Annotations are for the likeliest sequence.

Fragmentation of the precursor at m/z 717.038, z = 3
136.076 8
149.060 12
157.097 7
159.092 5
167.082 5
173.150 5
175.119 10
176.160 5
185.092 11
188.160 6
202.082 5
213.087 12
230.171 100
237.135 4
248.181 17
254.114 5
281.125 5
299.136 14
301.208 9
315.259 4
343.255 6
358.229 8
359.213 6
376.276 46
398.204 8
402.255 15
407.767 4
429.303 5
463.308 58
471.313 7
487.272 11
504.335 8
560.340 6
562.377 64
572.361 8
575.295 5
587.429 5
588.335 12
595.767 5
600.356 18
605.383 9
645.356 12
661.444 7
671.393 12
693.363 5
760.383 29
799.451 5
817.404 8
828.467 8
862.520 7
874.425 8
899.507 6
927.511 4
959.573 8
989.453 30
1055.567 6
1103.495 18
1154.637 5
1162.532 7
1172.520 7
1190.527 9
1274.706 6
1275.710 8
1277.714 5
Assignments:
cleaved tag	230.171
y3	562.377
y2	463.308
y1	376.276
b8	989.453
b5	760.383
b9	1103.495
b2	402.255
int(NSP)	299.136
b3	588.335
b4	645.356
int(SP)	185.092
b10	1190.527
b1	301.208
b6	817.404
int(PSNV)	398.204
y7	959.573
b7	874.425
y6	862.520
y4	661.444
int(SP-CO)	157.097
a10	1162.532
b10-H2O	1172.520
a3	560.340
int(NS)	202.082
int(NSP-H2O)	281.125
int(SP-H2O)	167.082
imm W	159.092
Ranking:
- (+229.16)-ATWGDGGDNSPSNVVSK(+229.16)	99%
PTMs: a TMT 6/10/11-plex tag on the N-terminus and a TMT 6/10/11-plex tag on K17; Theoretical neutral mass: 2148.0853 Da; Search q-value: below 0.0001; Protein: Synaptosomal-associated protein 23 (Snap23, O09044); Species: Mus musculus; Residues whose order the peaks leave open: S12-N13
Likely interfering peptide: (+229.16)-LQELDAASK(+229.16) [z=2] - b2 471.313, b3 600.356, y4 605.383, b5 828.467, b6 899.507

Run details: The sample under study is from Mus musculus. The protein sample was treated with trypsin for digestion. Note that the instrument was Orbitrap Fusion Lumos.